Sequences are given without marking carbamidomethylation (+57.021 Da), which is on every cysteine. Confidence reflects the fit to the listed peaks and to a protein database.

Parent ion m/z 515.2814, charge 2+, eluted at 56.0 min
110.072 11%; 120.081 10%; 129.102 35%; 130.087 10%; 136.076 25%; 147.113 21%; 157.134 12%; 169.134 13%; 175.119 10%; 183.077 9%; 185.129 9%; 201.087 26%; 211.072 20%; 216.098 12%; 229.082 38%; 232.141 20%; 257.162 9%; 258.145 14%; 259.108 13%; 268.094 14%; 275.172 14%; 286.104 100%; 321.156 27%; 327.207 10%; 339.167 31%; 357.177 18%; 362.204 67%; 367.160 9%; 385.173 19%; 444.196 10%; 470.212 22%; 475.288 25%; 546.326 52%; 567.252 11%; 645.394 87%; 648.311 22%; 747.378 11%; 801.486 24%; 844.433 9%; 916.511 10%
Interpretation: [Acetyl]-ADGVVAISQK [fairly confident]
PTMs: acetylation on the N-terminus; Explained intensity: 71%; Backbone bonds with an ion: 9 of 9; Neutral mass: 1028.548 Da
Annotation:
y1-H2O 129.102
y1-NH3 130.087
y1 147.113
internal AI-CO 157.134
internal AI 185.129
a2 201.087
b2-H2O 211.072
internal SQ 216.098
b2 229.082
y2-H2O 257.162
y2-NH3 258.145
b3-H2O 268.094
y2 275.172
b3 286.104
a4 357.177
y3 362.204
b4-H2O 367.160
b4 385.173
y4 475.288
y5 546.326
y6 645.394
y8 801.486
y9 916.511

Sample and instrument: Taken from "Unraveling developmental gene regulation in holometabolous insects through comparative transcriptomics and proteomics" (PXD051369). Sample: Bombyx mori. Sample conditions: material: whole animal; time: egg, freshly laid (white); stage: egg. Protein digestion was performed with trypsin. Instrument: Orbitrap Exploris 480, HCD.